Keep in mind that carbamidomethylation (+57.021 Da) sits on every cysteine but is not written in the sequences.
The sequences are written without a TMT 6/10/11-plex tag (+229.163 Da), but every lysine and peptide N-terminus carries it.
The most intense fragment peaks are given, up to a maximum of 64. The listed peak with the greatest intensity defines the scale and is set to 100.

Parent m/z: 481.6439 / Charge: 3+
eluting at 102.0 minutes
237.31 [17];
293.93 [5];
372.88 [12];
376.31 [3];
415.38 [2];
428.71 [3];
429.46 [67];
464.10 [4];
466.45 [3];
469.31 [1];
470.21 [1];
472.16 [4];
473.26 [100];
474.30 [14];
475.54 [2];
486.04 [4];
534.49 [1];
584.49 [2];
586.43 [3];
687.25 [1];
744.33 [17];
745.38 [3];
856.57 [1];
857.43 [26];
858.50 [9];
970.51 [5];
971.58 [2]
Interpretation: MVQVGLLPK
Confidence in the match: 99%
Modifications: only the fixed ones
Chemical formula: C61[13C]8H121N13[15N]2O15S
Calculated monoisotopic mass: 1441.9096 Da
Matched intensity: 92%
Protein match: Kinesin-associated protein 3 (Kifap3, P70188)
Position in protein: 381-389
Residues whose order the peaks leave open: M1-Q3
Peaks accounted for: {"y2²⁺": 237.31, "y3²⁺": 293.93, "b5²⁺": 372.88, "y1": 376.31, "y6²⁺": 428.71, "b6²⁺": 429.46, "y2": 473.26, "y2 M+1": 474.30, "y3": 586.43, "b4": 687.25, "b5": 744.33, "b5 M+1": 745.38, "b6": 857.43, "b6 M+1": 858.50, "b7": 970.51, "b7 M+1": 971.58}

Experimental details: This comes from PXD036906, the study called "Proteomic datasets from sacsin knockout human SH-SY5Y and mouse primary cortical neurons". Sample from Mus musculus. Protein cleavage by trypsin. Fragmented by CID. Fragment tolerance: 0.5 m/z.